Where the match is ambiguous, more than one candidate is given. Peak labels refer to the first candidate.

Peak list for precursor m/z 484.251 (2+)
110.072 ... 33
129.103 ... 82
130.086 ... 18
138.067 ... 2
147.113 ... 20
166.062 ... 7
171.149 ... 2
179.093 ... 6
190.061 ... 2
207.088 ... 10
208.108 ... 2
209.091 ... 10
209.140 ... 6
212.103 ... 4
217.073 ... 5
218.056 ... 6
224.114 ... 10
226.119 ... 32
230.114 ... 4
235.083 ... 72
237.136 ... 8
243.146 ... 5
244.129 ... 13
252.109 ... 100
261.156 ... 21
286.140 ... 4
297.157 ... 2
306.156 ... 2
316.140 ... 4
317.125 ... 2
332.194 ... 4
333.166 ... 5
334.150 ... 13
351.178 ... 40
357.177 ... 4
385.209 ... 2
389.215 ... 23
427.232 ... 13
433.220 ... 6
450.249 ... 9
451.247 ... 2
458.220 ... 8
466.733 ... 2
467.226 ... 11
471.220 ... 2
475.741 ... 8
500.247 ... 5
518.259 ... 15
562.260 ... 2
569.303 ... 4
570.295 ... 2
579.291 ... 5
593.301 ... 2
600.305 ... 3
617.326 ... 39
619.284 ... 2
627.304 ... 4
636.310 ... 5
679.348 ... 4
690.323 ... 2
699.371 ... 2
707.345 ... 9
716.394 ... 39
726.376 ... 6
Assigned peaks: 147.113 y1+, 261.156 y2+, 332.194 y3+, 389.215 y4+, 518.259 y5+, 617.326 y6+, 716.394 y7+, 427.232 y8++, 252.109 b2+, 351.178 b3+, 450.249 b4+, 579.291 b5+, 636.310 b6+, 707.345 b7+, 129.103 y1-H2O+, 130.086 y1-NH3+, 243.146 y2-H2O+, 244.129 y2-NH3+, 500.247 y5-H2O+, 600.305 y6-NH3+, 699.371 y7-NH3+, 235.083 b2-NH3+, 333.166 b3-H2O+, 334.150 b3-NH3+, 433.220 b4-NH3+, 562.260 b5-NH3+, 619.284 b6-NH3+, 690.323 b7-NH3+, 224.114 a2+, 475.741 p-NH3++, 209.140 int. HV-CO, 237.136 int. HV, 286.140 int. VEG, 357.177 int. VEGA, 385.209 int. VVEG, 110.072 imm. H
Top candidate: NHVVEGANK
Confidence in the match: 99%
Could also be: none found
Calculated mass: 966.4883 Da
Intensity explained: 81%
Cleavages seen: 8 of 8
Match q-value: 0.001
Measured neutral mass: 966.487 Da
Specificity: one end was not made by the enzyme
Order not fixed by the main ion series: none

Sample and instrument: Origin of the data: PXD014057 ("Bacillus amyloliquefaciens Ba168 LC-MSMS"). Material from Bacillus amyloliquefaciens was analysed. The proteins underwent trypsin digestion. The mass spectrometer was Q Exactive.